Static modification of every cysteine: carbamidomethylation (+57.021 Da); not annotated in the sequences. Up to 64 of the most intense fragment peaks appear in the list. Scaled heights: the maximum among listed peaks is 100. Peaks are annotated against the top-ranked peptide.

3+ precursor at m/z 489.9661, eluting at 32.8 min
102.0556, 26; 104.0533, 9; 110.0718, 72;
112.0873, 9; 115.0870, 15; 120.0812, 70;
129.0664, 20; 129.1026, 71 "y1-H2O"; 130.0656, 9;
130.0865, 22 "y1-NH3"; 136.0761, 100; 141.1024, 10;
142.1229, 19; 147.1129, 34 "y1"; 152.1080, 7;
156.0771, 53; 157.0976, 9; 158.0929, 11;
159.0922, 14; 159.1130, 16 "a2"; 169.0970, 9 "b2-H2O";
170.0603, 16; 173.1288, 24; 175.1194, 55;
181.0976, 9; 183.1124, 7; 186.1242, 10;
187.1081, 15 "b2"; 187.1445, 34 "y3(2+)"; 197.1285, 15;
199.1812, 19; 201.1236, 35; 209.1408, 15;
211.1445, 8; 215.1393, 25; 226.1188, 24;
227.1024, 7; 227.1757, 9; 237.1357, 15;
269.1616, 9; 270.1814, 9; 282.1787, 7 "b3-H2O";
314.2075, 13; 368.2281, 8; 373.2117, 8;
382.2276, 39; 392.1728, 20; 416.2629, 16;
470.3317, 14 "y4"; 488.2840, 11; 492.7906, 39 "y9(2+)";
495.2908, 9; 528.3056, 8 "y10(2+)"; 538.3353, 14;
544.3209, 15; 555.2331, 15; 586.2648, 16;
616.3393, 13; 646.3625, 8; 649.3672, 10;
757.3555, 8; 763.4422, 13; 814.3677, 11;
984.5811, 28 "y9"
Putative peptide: VSILAPSSDKPLIK
Estimated probability: 0.90
Molecular formula: C67H118N16O20
Monoisotopic mass: 1466.8708 Da
Intensity explained: 23%
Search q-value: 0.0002
Neutral mass: 1466.876 Da
Stretches of unproven order: V1-S2, P6-K10

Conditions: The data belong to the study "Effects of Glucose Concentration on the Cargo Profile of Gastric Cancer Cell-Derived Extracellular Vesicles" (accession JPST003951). The material is from Mus musculus. The sample: strain: GAN-KP gastric cancer cells; material: extracellular vesicles from conditioned medium. Protein cleavage by trypsin. Tandem mass spectra were obtained on Q Exactive.